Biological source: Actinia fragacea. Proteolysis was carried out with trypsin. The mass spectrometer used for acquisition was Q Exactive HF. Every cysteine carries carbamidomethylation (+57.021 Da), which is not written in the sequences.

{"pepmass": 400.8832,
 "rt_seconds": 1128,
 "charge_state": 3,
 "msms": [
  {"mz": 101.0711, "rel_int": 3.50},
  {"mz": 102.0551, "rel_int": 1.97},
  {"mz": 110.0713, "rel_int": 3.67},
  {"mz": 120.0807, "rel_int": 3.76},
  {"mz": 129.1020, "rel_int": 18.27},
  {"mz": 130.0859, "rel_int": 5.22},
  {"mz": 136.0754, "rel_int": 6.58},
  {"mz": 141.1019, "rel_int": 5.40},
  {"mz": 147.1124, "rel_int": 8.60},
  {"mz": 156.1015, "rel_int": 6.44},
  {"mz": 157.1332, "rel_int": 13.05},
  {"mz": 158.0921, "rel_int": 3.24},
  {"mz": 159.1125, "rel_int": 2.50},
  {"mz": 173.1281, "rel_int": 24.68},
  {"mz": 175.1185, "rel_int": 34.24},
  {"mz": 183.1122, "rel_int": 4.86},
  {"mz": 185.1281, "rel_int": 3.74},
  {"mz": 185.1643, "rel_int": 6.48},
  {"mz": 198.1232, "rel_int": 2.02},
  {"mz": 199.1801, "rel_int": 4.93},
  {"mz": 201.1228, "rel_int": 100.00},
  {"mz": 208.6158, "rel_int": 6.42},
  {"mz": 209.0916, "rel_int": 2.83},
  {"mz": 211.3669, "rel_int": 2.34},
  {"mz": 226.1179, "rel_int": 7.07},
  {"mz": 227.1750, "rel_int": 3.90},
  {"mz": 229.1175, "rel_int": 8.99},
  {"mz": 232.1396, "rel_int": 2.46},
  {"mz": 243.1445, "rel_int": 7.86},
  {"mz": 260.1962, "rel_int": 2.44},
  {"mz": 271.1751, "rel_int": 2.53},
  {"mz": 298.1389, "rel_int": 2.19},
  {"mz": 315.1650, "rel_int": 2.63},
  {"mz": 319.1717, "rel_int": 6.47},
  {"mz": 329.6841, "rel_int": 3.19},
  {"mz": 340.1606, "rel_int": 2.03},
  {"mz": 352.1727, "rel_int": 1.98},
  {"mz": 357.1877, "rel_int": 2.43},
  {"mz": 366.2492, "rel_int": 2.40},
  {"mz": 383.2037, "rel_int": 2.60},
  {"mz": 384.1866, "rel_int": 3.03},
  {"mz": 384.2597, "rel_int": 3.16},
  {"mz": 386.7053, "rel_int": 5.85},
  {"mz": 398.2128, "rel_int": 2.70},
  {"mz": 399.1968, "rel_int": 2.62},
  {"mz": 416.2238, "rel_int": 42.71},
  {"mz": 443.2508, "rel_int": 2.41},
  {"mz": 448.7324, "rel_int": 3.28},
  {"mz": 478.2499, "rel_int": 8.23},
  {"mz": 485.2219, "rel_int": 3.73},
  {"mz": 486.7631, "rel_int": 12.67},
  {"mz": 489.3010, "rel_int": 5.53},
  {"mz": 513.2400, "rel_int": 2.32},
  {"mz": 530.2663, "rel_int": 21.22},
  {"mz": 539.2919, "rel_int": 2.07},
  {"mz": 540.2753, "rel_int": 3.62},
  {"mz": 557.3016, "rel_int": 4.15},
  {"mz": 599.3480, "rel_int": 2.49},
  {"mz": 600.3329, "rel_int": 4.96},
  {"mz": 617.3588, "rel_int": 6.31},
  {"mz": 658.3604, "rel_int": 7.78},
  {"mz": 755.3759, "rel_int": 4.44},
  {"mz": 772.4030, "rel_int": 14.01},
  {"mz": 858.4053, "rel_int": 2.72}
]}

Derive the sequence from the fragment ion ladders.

The precursor ion at m/z 400.8832 carries charge 3+, so its neutral mass is 1199.628 Da.

y fragments, read from the C-terminus, starting with one water and one proton (19.018):
y1 175.1185: +156.1007 = R
y2 232.1396: +57.0211 = G
y3 319.1717: +87.0321 = S
y4 416.2238: +97.0521 = P
y5 530.2663: +114.0425 = N
y6 658.3604: +128.0941 = K
y7 772.4030: +114.0426 = N
Gap between the last y ion and the whole peptide (MH+): 428.23 = an unassigned stretch

Combined: [428.23]NKNPSGR. These steps give only the mass of each gap.

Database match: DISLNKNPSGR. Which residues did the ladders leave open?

DISL weighs 428.227, for the gap of 428.23.
The whole peptide comes to 1199.626 Da, against 1199.628 measured.

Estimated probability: 0.99
Fragment ions: y1-NH3 = 158.0921, y1 = 175.1185, a2 = 201.1228, y4^2 = 208.6158, b2 = 229.1175, y2 = 232.1396, int. NK = 243.1445, b3-H2O = 298.1389, int. SLN = 315.1650, y3 = 319.1717, y6^2 = 329.6841, int. NKN = 357.1877, y7^2 = 386.7053, y4-H2O = 398.2128, y4-NH3 = 399.1968, y4 = 416.2238, y8^2 = 443.2508, y9-NH3^2 = 478.2499, y9^2 = 486.7631, y5-NH3 = 513.2400, y5 = 530.2663, y6 = 658.3604, y7-NH3 = 755.3759, y7 = 772.4030